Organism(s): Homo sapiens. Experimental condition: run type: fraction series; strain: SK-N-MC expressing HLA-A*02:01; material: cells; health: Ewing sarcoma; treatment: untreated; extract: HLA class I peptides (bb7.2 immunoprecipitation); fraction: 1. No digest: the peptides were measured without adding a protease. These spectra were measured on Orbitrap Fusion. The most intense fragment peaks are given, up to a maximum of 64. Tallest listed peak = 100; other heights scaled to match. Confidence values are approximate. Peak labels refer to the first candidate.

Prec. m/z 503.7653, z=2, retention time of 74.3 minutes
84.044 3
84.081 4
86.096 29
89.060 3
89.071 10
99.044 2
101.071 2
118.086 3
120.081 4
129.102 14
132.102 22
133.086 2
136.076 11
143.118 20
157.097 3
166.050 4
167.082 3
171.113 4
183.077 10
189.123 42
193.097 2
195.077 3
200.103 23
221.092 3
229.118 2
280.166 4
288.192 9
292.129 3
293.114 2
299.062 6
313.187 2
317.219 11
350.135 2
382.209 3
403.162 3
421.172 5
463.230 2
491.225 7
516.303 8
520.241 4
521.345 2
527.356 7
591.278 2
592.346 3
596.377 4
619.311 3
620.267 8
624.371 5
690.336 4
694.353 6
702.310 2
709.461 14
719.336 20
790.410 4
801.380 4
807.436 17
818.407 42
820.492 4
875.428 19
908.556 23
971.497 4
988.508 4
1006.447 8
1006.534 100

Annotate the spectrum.
132.102 [y1] | 189.123 [y2] | 288.192 [y3] | 516.303 [y5] | 200.103 [b2] | 491.225 [b5] | 620.267 [b6] | 719.336 [b7] | 818.407 [b8] | 875.428 [b9] | 171.113 [y2-H2O] | 183.077 [b2-NH3] | 702.310 [b7-NH3] | 801.380 [b8-NH3] | 463.230 [a5] | 790.410 [a8] | 129.102 [internal-VG-CO] | 157.097 [internal-VG] | 193.097 [internal-GY-CO] | 221.092 [internal-GY] | 229.118 [internal-EV] | 292.129 [internal-AGY] | 293.114 [internal-YE] | 350.135 [internal-GYE] | 421.172 [internal-AGYE] | 84.044 [Imm-E-H2O] | 86.096 [Imm-L/I] | 101.071 [Imm-Q] | 136.076 [Imm-Y]

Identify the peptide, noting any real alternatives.
AQAGYEVVGL, confident

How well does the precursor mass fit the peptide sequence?
A theoretical m/z of 503.7638 puts the error at +2.9 ppm.